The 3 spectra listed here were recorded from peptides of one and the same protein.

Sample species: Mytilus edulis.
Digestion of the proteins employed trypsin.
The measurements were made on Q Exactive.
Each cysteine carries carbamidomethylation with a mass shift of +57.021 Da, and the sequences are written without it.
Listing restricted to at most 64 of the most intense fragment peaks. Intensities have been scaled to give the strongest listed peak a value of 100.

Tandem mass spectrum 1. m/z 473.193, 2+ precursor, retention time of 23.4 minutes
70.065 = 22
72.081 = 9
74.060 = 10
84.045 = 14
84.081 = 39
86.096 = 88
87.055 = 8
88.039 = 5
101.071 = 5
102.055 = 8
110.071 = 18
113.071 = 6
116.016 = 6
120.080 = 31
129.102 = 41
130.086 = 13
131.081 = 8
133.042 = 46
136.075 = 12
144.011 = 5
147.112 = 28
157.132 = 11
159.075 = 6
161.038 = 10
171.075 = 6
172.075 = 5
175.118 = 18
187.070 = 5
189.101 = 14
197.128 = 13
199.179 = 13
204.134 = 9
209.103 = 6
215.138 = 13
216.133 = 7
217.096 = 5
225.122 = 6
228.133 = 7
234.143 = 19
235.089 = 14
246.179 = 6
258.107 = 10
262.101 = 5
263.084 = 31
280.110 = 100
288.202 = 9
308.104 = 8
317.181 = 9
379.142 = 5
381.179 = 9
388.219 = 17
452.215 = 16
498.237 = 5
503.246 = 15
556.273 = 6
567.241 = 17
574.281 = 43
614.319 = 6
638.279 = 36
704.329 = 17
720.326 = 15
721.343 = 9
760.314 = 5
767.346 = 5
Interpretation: CFADAM(ox)SK
Conf.: 0.99
Peak labels: 280.110 = a2 | 133.042 = a1 | 574.281 = y6-CH4SO | 129.102 = y1-H2O | 84.081 = imm K-NH3 | 638.279 = y6 | 120.080 = imm F | 147.112 = y1 | 234.143 = y2 | 388.219 = y4-CH4SO | 567.241 = y5 | 452.215 = y4 | 503.246 = y5-CH4SO | 130.086 = y1-NH3 | 258.107 = int(ADA) | 721.343 = y7-CH4SO | 317.181 = y3-CH4SO | 381.179 = y3 | 308.104 = b2 | 216.133 = y2-H2O | 88.039 = imm D | 379.142 = b3

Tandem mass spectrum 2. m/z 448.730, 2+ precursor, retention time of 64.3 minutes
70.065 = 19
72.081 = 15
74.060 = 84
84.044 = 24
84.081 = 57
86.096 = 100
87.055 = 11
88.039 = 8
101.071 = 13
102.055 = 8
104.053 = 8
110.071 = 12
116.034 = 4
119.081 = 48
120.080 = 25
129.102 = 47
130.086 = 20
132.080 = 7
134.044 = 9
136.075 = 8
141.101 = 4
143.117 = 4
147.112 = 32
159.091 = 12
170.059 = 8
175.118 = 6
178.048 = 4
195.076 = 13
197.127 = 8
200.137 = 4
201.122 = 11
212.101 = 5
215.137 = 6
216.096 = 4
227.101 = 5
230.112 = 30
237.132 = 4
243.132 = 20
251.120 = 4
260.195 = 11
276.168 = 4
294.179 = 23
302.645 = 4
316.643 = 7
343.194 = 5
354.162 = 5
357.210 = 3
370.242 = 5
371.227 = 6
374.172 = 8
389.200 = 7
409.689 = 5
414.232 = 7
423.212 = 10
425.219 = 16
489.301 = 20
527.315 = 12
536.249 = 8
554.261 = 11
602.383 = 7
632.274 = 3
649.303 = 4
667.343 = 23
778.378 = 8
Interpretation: TQLEMFK
Conf.: 0.99
Peak labels: 86.096 = imm L/I | 74.060 = a1 | 84.081 = imm K-NH3 | 129.102 = y1-H2O | 147.112 = y1 | 230.112 = b2 | 120.080 = imm F | 84.044 = imm E-H2O | 294.179 = y2 | 667.343 = y5 | 243.132 = int(LE) | 130.086 = y1-NH3 | 425.219 = y3 | 101.071 = imm Q | 554.261 = y4 | 102.055 = imm E | 374.172 = int(LEM) | 778.378 = y6-NH3 | 104.053 = imm M | 536.249 = y4-H2O | 389.200 = y6-H2O++ | 215.137 = int(LE-CO) | 212.101 = b2-H2O | 343.194 = b3 | 276.168 = y2-H2O

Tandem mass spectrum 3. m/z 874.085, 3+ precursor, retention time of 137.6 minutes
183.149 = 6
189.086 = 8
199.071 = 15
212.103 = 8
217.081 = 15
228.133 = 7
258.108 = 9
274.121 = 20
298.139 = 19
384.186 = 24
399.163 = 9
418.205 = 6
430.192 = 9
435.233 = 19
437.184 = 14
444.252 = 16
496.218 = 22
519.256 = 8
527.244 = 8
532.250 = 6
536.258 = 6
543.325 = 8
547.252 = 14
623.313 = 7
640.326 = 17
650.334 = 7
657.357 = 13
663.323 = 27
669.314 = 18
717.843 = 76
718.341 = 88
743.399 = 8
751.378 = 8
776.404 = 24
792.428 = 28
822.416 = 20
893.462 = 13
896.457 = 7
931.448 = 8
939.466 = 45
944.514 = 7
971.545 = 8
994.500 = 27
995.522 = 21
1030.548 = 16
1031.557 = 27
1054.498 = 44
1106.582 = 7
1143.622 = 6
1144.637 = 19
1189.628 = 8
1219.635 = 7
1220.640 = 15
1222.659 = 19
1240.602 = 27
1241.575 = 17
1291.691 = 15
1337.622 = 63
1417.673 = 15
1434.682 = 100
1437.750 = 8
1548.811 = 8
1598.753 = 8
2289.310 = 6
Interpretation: DTVNPLPASQYPPWDYINNPYR
Conf.: 0.99
Peak labels: 1434.682 = y11 | 718.341 = y11++ isotope | 717.843 = y11++ | 1337.622 = y10 | 939.466 = y7 | 1054.498 = y8 | 663.323 = y5 | 384.186 = int(PASQ) | 776.404 = y6 | 496.218 = int(PPWD) | 298.139 = b3-H2O | 435.233 = y3 | 669.314 = y10++ | 640.326 = b6 | 217.081 = b2 | 199.071 = b2-H2O | 547.252 = int(PASQY) | 430.192 = b4 | 399.163 = int(PWD) | 527.244 = b5 | 212.103 = int(NP) | 189.086 = a2 | 228.133 = int(IN) | 418.205 = y3-NH3 | 532.250 = y4-NH3
Probable co-eluting peptide: TPIGSFLSSLAEVPATR/2 at m/z 873.48, with 444.252 = y4 | 543.325 = y5 | 743.399 = y7 | 1030.548 = y10

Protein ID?
NDUFA10 (MEDL_625, A0A8S3PP27).

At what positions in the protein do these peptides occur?
DTVNPLPASQYPPWDYINNPYR (42-63), TQLEMFK (159-165), CFADAMSK (196-203).

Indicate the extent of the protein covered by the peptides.
11%, that is 37 of 336 residues.